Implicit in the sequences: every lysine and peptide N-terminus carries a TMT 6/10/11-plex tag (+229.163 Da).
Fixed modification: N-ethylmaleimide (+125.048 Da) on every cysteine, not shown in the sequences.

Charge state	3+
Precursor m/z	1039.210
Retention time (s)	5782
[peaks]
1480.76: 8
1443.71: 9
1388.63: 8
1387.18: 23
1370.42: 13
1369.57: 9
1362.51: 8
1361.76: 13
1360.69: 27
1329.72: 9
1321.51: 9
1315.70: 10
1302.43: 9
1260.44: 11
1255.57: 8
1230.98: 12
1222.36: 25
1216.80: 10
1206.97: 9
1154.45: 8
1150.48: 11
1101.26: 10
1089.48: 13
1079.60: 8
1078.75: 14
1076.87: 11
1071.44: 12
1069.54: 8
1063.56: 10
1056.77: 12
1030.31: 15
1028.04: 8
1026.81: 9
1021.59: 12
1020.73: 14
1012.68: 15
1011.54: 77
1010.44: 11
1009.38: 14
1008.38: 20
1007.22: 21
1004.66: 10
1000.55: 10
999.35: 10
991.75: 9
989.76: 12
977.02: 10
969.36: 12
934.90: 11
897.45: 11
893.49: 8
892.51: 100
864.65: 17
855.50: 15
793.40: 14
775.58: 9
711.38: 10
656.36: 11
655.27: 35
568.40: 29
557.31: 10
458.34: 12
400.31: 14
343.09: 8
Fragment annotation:
458.34: b2
557.31: b3
655.27: y6
656.36: y6 M+1
855.50: y8
897.45: b6
1063.56: y10
1150.48: y11
1329.72: y25++
1360.69: y13
1361.76: y13 M+1
1369.57: b10
1387.18: y26++ or b24++
Candidates:
1. IDVPQDLEDDLTATPLSHATVPQSPAR	probable, 90%
Modifications: only the fixed ones
Chemical formula: C132[13C]4H220N35[15N]O47
Explained intensity: 21%
Bonds covered: 9 of 26
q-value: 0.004
Measured neutral mass: 3114.608 Da

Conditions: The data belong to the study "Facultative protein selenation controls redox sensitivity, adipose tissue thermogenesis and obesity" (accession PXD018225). The sample under study is from Mus musculus. Protease: trypsin. Data were collected with CID fragmentation on LTQ Orbitrap Velos. Low-resolution MS/MS; allow 0.5 m/z on fragment masses.